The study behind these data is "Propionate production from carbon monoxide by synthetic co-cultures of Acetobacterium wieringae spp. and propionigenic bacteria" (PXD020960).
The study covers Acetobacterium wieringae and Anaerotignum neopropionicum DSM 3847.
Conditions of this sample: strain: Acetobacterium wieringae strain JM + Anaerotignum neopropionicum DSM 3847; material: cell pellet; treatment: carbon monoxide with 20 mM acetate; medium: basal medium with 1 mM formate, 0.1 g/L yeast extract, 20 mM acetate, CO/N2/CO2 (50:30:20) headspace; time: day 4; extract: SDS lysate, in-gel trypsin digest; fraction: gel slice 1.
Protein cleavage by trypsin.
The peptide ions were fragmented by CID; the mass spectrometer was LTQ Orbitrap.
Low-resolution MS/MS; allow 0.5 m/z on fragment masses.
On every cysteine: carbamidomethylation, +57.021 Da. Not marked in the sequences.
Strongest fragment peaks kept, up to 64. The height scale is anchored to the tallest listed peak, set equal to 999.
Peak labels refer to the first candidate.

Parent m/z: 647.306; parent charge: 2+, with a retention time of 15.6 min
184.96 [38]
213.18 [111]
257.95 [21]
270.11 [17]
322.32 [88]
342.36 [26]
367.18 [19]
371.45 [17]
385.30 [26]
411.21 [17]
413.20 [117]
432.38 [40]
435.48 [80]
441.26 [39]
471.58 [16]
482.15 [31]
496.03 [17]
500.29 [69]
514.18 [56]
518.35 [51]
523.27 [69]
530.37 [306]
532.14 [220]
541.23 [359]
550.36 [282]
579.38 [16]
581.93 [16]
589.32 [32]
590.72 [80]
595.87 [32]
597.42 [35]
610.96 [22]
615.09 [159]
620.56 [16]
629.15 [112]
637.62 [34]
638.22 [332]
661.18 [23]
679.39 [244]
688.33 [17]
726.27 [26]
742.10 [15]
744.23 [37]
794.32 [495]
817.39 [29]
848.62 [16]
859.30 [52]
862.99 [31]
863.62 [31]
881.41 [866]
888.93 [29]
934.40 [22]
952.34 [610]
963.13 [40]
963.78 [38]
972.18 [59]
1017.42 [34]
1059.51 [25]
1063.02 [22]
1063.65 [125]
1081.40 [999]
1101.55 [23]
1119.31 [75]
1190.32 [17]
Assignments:
213.18 → b2
322.32 → y2
342.36 → b3
385.30 → a4
413.20 → b4
441.26 → y7²⁺
482.15 → b5-H2O
500.29 → b5
532.14 → y4-H2O or y9-H2O²⁺
541.23 → y9²⁺
550.36 → y4
590.72 → y10²⁺
597.42 → b6-H2O
615.09 → b6
638.22 → precursor-H2O²⁺
661.18 → y5-H2O
679.39 → y5
726.27 → b7-H2O
744.23 → b7
794.32 → y6
859.30 → b8
881.41 → y7
934.40 → y8-H2O
952.34 → y8
1081.40 → y9
1101.55 → b10-H2O
1119.31 → b10
Likeliest peptide: LVEASDEDIM[+15.9949]R - confident
Modified residues: oxidation on M10
Formula: C52H88N14O22S
Intensity explained: 78%
Cleavages seen: 10 of 10
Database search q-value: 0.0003
Protein match: Carbamoyl phosphate synthase large chain (carB, A0ABY6HHP3)